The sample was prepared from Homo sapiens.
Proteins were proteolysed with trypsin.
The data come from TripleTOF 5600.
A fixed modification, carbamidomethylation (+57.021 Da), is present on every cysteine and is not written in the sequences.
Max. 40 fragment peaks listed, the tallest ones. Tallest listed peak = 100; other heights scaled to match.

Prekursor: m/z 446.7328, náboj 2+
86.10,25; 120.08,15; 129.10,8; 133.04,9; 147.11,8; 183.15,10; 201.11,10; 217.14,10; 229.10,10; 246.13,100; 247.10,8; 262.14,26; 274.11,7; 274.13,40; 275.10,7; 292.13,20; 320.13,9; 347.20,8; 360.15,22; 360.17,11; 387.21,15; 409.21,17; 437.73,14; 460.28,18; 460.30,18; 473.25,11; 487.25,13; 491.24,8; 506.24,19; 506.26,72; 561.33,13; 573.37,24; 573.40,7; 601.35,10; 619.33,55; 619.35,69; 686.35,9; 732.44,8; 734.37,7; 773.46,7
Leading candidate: CILPFDK
Estimated confidence: firm
Modifications: only the fixed ones
Molecular formula: C41H65N9O11S
Precursor error: -1.5 ppm
Explained intensity: 54%
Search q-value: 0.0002
Organism: Homo sapiens
Stretches of unproven order: none
Peak assignments:
mz,ion
86.10,immonium L/I
120.08,immonium F
133.04,a1
147.11,y1
246.13,a2
262.14,y2
274.13,b2
387.21,b3
409.21,y3
437.73,precursor-H2O++
506.26,y4
619.35,y5
732.44,y6